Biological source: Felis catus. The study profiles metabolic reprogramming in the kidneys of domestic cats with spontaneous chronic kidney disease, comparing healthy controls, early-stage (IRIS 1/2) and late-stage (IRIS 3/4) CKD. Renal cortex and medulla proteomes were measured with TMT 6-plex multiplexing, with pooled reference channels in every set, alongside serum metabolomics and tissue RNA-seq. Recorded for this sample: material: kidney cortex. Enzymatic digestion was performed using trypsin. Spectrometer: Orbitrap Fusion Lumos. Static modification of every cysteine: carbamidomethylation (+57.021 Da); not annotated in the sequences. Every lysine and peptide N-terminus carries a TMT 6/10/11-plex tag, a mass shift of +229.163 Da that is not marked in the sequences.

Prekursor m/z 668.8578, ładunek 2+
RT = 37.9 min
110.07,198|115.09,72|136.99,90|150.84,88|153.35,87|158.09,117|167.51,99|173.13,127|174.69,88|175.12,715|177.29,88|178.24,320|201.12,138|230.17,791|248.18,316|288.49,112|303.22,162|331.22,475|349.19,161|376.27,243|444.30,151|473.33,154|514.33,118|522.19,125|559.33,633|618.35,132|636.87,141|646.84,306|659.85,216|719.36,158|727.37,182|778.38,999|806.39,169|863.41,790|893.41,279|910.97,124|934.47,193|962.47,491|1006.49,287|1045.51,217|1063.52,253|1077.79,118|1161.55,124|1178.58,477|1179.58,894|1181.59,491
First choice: TLDCSGVTVR
P(correct): 99%
Elemental formula: C52[13C]4H98N15[15N]O19S
Precursor mass error: -0.7 ppm
Explained intensity: 57%
Backbone bonds with an ion: 9 of 9
Source protein: Nicotinate phosphoribosyltransferase (NAPRT, A0ABI7VUL0)
Position in protein: 98-107
Species: Felis catus
Peak labels: 175.12 (y1), 618.35 (y6), 778.38 (y7), 893.41 (y8), 1006.49 (y9), 331.22 (b1), 444.30 (b2), 559.33 (b3), 719.36 (b4), 806.39 (b5), 863.41 (b6), 962.47 (b7), 1063.52 (b8), 158.09 (y1-NH3), 1045.51 (b8-H2O), 303.22 (a1), 659.85 (precursor-H2O²⁺), 173.13 (int VT-CO), 201.12 (int VT), 230.17 (tag ion)